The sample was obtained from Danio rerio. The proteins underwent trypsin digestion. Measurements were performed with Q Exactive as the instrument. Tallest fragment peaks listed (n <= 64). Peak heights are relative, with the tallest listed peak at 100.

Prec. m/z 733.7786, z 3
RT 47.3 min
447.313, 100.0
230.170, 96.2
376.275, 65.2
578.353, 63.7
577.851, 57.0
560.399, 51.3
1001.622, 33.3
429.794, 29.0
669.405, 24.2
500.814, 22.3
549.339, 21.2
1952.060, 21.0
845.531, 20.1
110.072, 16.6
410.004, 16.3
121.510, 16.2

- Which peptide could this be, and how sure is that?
  (+229.16)-IK(+229.16)GENPGLSIGDIAK(+229.16)
Confidence: very strong, 99%

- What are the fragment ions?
  376.275 = y1 +K(+229.16), 447.313 = y2 +A, 560.399 = y3 +I, 845.531 = y6 +IGD, 500.814 = b5^2, 549.339 = b6^2 +P, 577.851 = b7^2 +G, 230.170 = tag ion, 578.353 = b7^2+i

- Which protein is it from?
  High mobility group box 1b (hmgb1b, X1WFI9), residues 112 to 126.